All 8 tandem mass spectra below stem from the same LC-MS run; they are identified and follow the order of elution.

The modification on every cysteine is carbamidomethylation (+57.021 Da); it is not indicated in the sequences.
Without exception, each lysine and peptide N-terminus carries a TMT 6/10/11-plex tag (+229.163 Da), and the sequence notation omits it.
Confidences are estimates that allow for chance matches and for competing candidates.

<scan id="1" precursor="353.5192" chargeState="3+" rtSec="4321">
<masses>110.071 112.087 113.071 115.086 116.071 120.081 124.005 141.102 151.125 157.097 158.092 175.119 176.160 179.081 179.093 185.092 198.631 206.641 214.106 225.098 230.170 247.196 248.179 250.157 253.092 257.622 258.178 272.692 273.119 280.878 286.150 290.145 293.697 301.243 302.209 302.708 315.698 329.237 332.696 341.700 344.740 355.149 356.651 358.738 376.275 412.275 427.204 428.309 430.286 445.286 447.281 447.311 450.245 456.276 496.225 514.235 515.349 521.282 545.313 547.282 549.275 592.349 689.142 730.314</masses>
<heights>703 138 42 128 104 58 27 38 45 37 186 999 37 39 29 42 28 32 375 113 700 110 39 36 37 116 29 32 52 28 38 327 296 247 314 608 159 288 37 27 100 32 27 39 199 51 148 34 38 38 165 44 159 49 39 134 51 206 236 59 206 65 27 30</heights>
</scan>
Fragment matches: 175.119 y1 +R | 290.145 y2 +D | 427.204 y3 +H | 214.106 y3^2 | 514.235 y4 +S | 257.622 y4^2 | 730.314 y6 +TD | 329.237 b1 +V | 430.286 b2 +T | 545.313 b3 +D | 158.092 y1-NH3 | 273.119 y2-NH3 | 496.225 y4-H2O | 356.651 y6-H2O^2 | 412.275 b2-H2O | 301.243 a1 | 225.098 internal SH | 253.092 internal HD | 110.071 immonium H | 112.087 immonium R-NH3 | 230.170 whole tag
Potential peptides: {"VTDSHDR": "99%"}

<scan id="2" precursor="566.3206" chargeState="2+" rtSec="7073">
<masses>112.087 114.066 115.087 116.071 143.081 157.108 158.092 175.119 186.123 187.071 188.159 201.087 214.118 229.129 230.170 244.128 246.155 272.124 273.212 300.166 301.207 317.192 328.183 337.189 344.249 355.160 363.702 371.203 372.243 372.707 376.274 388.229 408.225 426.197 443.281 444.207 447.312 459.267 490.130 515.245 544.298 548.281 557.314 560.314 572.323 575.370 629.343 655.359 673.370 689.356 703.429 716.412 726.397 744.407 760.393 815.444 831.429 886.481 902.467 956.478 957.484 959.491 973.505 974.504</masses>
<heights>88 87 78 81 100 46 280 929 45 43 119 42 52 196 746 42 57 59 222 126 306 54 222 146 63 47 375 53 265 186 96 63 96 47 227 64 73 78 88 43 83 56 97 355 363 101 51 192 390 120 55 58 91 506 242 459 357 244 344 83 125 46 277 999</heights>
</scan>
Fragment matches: 175.119 y1 +R | 246.155 y2 +A | 317.192 y3 +A | 388.229 y4 +A | 459.267 y5 +A | 560.314 y6 +T | 689.356 y7 +E | 760.393 y8 +A | 831.429 y9 +A | 301.207 b1 +A | 372.243 b2 +A | 443.281 b3 +A | 572.323 b4 +E | 673.370 b5 +T | 744.407 b6 +A | 815.444 b7 +A | 886.481 b8 +A | 157.108 y1-H2O | 158.092 y1-NH3 | 229.129 y2-NH3 | 300.166 y3-NH3 | 371.203 y4-NH3 | 655.359 b5-H2O | 726.397 b6-H2O | 273.212 a1 | 344.249 a2 | 716.412 a6 | 557.314 prec-H2O^2 | 115.087 internal AA-CO | 143.081 internal AA | 201.087 internal AE | 214.118 internal AAA | 244.128 internal TAA | 272.124 internal AAE | 112.087 immonium R-NH3 | 230.170 whole tag
Potential peptides: {"AAAETAAAAR": "99%"}

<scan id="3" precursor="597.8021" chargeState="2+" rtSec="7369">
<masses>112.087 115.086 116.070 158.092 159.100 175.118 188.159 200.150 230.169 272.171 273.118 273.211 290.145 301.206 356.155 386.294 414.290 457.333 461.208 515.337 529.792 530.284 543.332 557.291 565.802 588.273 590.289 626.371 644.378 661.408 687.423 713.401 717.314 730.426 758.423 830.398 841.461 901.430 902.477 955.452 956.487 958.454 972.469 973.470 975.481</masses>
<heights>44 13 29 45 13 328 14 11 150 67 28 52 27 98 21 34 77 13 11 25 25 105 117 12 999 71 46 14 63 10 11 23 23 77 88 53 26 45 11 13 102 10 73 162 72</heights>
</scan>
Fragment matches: 175.118 y1 +R | 290.145 y2 +D | 301.206 b1 +A | 414.290 b2 +L | 543.332 b3 +E | 644.378 b4 +T | 758.423 b5 +N | 158.092 y1-NH3 | 273.118 y2-NH3 | 588.273 y5-CH4SO | 717.314 y6-CH4SO | 830.398 y7-CH4SO | 626.371 b4-H2O | 841.461 b6-CH4SO | 956.487 b7-CH4SO | 273.211 a1 | 386.294 a2 | 515.337 a3 | 730.426 a5 | 565.802 prec-CH4SO^2 | 112.087 immonium R-NH3 | 230.169 whole tag
Potential peptides: {"ALETNM[Oxidation]DR": "99%"}

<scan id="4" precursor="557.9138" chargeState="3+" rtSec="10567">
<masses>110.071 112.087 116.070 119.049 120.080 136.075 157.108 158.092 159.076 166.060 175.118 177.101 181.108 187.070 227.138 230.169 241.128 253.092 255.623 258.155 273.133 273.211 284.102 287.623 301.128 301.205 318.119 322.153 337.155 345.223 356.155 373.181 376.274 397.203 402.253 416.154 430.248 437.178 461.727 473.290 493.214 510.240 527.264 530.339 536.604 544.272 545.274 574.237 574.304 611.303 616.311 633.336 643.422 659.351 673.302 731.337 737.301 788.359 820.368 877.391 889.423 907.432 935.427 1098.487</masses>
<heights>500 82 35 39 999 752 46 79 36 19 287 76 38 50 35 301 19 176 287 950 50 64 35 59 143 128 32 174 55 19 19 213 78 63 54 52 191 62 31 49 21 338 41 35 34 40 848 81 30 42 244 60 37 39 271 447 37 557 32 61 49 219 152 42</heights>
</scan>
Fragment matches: 175.118 y1 +R | 322.153 y2 +M[Oxidation] | 437.178 y3 +D | 574.237 y4 +H | 287.623 y4^2 | 737.301 y5 +Y | 301.205 b1 +A | 430.248 b2 +E | 545.274 b3 +D | 616.311 b4 +A | 731.337 b5 +D | 788.359 b6 +G | 935.427 b7 +F | 1098.487 b8 +Y | 157.108 y1-H2O | 158.092 y1-NH3 | 258.155 y2-CH4SO | 373.181 y3-CH4SO | 510.240 y4-CH4SO | 255.623 y4-CH4SO^2 | 673.302 y5-CH4SO | 820.368 y6-CH4SO | 877.391 y7-CH4SO | 527.264 b3-H2O | 273.211 a1 | 402.253 a2 | 907.432 a7 | 159.076 internal DA-CO | 187.070 internal DA | 253.092 internal HD | 273.133 internal YH-CO | 301.128 internal YH | 416.154 internal YHD | 110.071 immonium H | 112.087 immonium R-NH3 | 120.080 immonium F | 136.075 immonium Y | 230.169 whole tag
Potential peptides: {"AEDADGFYHDM[Oxidation]R": "99%"}

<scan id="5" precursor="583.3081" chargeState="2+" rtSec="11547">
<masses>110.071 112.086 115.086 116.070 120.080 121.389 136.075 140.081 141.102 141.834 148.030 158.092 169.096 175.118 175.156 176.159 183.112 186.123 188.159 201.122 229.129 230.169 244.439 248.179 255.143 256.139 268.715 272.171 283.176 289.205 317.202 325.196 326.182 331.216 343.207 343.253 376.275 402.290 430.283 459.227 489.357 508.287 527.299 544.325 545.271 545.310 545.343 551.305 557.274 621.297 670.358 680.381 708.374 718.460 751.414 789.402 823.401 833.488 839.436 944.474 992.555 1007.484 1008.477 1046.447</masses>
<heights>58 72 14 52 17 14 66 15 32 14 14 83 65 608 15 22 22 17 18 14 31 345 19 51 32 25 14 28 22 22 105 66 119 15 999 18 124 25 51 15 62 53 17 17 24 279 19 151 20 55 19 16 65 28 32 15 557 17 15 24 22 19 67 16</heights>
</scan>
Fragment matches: 175.118 y1 +R | 343.207 y3 +PA | 621.297 y5 +YD | 317.202 b1 +S | 430.283 b2 +L | 545.310 b3 +D | 708.374 b4 +Y | 823.401 b5 +D | 158.092 y1-NH3 | 229.129 y2-NH3 | 325.196 y3-H2O | 326.182 y3-NH3 | 527.299 b3-H2O | 289.205 a1 | 402.290 a2 | 680.381 a4 | 141.102 internal PA-CO | 169.096 internal PA | 112.086 immonium R-NH3 | 136.075 immonium Y | 230.169 whole tag
Potential peptides: {"SLDYDPAR": "95%"}

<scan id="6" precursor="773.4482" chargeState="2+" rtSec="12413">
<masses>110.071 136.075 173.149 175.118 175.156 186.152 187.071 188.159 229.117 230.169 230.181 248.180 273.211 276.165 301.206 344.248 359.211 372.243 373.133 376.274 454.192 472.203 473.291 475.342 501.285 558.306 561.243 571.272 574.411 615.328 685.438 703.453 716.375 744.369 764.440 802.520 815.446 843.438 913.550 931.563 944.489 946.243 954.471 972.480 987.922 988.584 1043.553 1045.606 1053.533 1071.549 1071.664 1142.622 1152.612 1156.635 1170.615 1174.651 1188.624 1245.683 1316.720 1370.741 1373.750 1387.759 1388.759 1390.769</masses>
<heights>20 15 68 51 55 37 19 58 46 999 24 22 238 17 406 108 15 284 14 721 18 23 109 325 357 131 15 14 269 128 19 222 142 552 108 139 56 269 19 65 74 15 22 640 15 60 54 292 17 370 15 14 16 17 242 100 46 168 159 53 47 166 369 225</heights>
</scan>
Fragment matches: 376.274 y1 +K | 475.342 y2 +V | 574.411 y3 +V | 703.453 y4 +E | 802.520 y5 +V | 931.563 y6 +E | 988.584 y7 +G | 1045.606 y8 +G | 1174.651 y9 +E | 1245.683 y10 +A | 301.206 b1 +A | 372.243 b2 +A | 501.285 b3 +E | 558.306 b4 +G | 615.328 b5 +G | 744.369 b6 +E | 843.438 b7 +V | 972.480 b8 +E | 1071.549 b9 +V | 1170.615 b10 +V | 685.438 y4-H2O | 913.550 y6-H2O | 1156.635 y9-H2O | 954.471 b8-H2O | 1053.533 b9-H2O | 1152.612 b10-H2O | 273.211 a1 | 344.248 a2 | 473.291 a3 | 716.375 a6 | 815.446 a7 | 944.489 a8 | 1043.553 a9 | 1142.622 a10 | 764.440 prec-H2O^2 | 187.071 internal EG | 229.117 internal EV | 373.133 internal EGGE | 230.169 whole tag
Potential peptides: {"AAEGGEVEVVK": "99%"}

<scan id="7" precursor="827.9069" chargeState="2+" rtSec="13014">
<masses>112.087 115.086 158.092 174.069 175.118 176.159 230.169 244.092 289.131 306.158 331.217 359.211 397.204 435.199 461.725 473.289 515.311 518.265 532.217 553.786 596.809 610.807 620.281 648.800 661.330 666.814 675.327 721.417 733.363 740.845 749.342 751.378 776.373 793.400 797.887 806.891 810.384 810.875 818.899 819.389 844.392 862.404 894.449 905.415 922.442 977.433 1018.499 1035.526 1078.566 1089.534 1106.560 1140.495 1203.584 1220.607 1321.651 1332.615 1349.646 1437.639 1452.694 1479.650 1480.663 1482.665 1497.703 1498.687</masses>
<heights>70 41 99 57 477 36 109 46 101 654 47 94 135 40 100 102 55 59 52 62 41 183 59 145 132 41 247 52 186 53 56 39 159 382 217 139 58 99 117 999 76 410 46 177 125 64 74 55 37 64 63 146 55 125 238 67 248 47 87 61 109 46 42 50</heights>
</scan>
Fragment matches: 175.118 y1 +R | 306.158 y2 +M | 435.199 y3 +E | 620.281 y5 +AN | 733.363 y6 +I | 862.404 y7 +E | 977.433 y8 +D | 1140.495 y9 +Y | 648.800 y10^2 +R | 359.211 b1 +E | 515.311 b2 +R | 793.400 b4 +YD | 922.442 b5 +E | 461.725 b5^2 | 1035.526 b6 +I | 518.265 b6^2 | 1106.560 b7 +A | 553.786 b7^2 | 1220.607 b8 +N | 610.807 b8^2 | 1349.646 b9 +E | 675.327 b9^2 | 740.845 b10^2 +M | 158.092 y1-NH3 | 289.131 y2-NH3 | 532.217 y4-NH3 | 844.392 y7-H2O | 776.373 b4-NH3 | 905.415 b5-NH3 | 1018.499 b6-NH3 | 1089.534 b7-NH3 | 1203.584 b8-NH3 | 1332.615 b9-NH3 | 666.814 b9-NH3^2 | 331.217 a1 | 894.449 a5 | 1078.566 a7 | 1321.651 a9 | 818.899 prec-H2O^2 | 819.389 prec-NH3^2 | 244.092 internal NE | 112.087 immonium R-NH3 | 230.169 whole tag
Potential peptides: {"ERYDEIANEMR": "99%"}

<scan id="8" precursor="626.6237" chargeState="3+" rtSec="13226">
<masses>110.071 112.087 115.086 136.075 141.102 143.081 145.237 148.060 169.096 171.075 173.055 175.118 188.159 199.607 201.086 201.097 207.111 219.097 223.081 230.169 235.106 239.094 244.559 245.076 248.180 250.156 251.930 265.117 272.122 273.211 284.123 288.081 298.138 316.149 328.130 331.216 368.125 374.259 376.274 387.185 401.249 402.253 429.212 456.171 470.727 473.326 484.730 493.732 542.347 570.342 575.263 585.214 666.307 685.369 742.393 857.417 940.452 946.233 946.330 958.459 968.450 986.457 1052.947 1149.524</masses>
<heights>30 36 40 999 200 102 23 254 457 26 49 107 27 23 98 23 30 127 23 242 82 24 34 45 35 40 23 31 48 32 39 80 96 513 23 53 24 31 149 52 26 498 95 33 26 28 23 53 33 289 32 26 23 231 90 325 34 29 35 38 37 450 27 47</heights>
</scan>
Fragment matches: 148.060 y1 +E | 219.097 y2 +A | 316.149 y3 +P | 387.185 y4 +A | 331.216 b1 +T | 402.253 b2 +A | 570.342 b4 +PA | 685.369 b5 +D | 742.393 b6 +G | 857.417 b7 +D | 986.457 b8 +E | 1149.524 b9 +Y | 201.086 y2-H2O | 298.138 y3-H2O | 968.450 b8-H2O | 374.259 a2 | 542.347 a4 | 958.459 a8 | 115.086 internal AA-CO | 141.102 internal AP-CO | 143.081 internal AA | 169.096 internal AP | 173.055 internal DG | 207.111 internal YA-CO | 235.106 internal YA | 245.076 internal DE | 272.122 internal AAE | 284.123 internal PAD | 288.081 internal DGD | 456.171 internal PADGD | 585.214 internal PADGDE | 136.075 immonium Y | 230.169 whole tag
Potential peptides: {"TAPADGDEYAAAEAPAE": "99%"}

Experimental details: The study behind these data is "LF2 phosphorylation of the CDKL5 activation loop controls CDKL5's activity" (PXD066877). The sample comes from Chlamydomonas reinhardtii. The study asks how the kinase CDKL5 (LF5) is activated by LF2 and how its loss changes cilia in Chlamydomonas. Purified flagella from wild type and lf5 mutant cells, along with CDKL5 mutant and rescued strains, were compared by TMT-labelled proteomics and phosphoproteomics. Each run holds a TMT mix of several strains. Proteolysis: trypsin. Acquired with HCD fragmentation.